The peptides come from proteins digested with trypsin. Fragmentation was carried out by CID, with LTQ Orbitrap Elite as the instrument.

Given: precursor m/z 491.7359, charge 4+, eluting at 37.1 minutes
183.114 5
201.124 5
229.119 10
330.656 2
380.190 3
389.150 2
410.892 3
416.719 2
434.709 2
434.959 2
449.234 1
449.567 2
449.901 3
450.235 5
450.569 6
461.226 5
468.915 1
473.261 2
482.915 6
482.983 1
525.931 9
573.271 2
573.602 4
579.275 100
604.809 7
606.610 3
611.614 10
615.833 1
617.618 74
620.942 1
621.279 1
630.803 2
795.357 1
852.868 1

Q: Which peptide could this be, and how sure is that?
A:
  LDC[Carbamidomethyl]ETDREISRQQGEK: firm

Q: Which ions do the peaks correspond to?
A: {"y7++": 416.719, "y8++": 473.261, "y10++": 615.833, "y10+++": 410.892, "y11+++": 449.234, "y12+++": 482.915, "y13+++": 525.931, "y14+++": 579.275, "y14++++": 434.709, "y15+++": 617.618, "b2": 229.119, "b3": 389.150, "b15+++": 606.610, "a2": 201.124, "y14++++ isotope": 434.959, "y11+++ isotope": 449.567}